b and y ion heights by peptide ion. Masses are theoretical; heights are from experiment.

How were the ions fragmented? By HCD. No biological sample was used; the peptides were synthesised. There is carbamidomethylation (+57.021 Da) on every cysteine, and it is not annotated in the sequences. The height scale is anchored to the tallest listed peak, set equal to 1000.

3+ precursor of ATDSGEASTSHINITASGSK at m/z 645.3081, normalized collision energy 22
(173.092, 170) [b2]
(288.119, 30) [b3]
(375.151, 60) [b4]
(432.173, 20) [b5]
(514.280, 10) [y10++]
(550.283, 20) [y6]
(557.796, 20) [y11++]
(561.215, 40) [b6]
(608.320, 40) [y12++]
(632.252, 20) [b7]
(651.836, 140) [y13++]
(687.355, 250) [y14++]
(751.876, 120) [y15++]
(777.410, 20) [y8]
(780.387, 400) [y16++]
(823.903, 360) [y17++]
(881.416, 1000) [y18++]
(931.940, 60) [y19++]

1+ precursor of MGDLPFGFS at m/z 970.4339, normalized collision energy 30
(189.069, 20) [b2]
(253.118, 30) [y2]
(304.096, 430) [b3]
(310.140, 30) [y3]
(417.180, 50) [b4]
(457.208, 80) [y4]
(514.233, 70) [b5]
(554.261, 1000) [y5]
(661.301, 20) [b6]
(667.345, 60) [y6]
(718.323, 30) [b7]
(865.391, 50) [b8]

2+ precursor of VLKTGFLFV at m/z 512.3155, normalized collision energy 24
(118.086, 220) [y1]
(213.160, 270) [b2]
(265.155, 650) [y2]
(341.255, 30) [b3]
(378.239, 40) [y3]
(380.242, 120) [b7++]
(453.776, 230) [b8++]
(462.781, 10) [y8++]
(499.324, 20) [b5]
(646.392, 90) [b6]
(683.376, 60) [y6]
(759.476, 1000) [b7]
(811.471, 810) [y7]
(906.545, 410) [b8]
(924.555, 230) [y8]

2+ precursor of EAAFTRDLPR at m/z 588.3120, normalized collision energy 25
(175.119, 90) [y1]
(201.087, 40) [b2]
(272.124, 40) [b3]
(272.172, 130) [y2]
(385.256, 1000) [y3]
(452.754, 20) [y7++]
(488.272, 20) [y8++]
(500.283, 30) [y4]
(523.791, 430) [y9++]
(676.341, 10) [b6]
(791.368, 910) [b7]
(904.452, 100) [b8]
(1001.505, 50) [b9]

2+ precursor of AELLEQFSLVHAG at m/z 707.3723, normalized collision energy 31
(201.087, 920) [b2]
(284.135, 620) [y3]
(314.171, 1000) [b3]
(383.204, 210) [y4]
(427.255, 120) [b4]
(494.248, 20) [y9++]
(496.288, 130) [y5]
(556.298, 90) [b5]
(583.320, 310) [y6]
(730.388, 300) [y7]
(858.447, 240) [y8]
(987.489, 490) [y9]
(1100.573, 240) [y10]
(1213.658, 110) [y11]

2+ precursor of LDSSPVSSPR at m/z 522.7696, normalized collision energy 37
(175.119, 30) [y1]
(229.118, 370) [b2]
(272.172, 70) [y2]
(316.150, 60) [b3]
(321.682, 250) [y6++]
(359.204, 70) [y3]
(365.198, 20) [y7++]
(446.236, 340) [y4]
(545.304, 180) [y5]
(642.357, 1000) [y6]
(729.389, 160) [y7]
(816.421, 480) [y8]
(931.448, 240) [y9]

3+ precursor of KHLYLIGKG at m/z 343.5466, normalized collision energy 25
(187.624, 100) [y4++]
(204.134, 250) [y2]
(244.166, 30) [y5++]
(261.156, 1000) [y3]
(266.161, 150) [b2]
(271.658, 50) [b4++]
(325.697, 20) [y6++]
(328.200, 60) [b5++]
(374.240, 960) [y4]
(379.245, 300) [b3]
(450.769, 20) [y8++]
(487.324, 300) [y5]
(542.309, 350) [b4]
(650.387, 40) [y6]
(655.393, 210) [b5]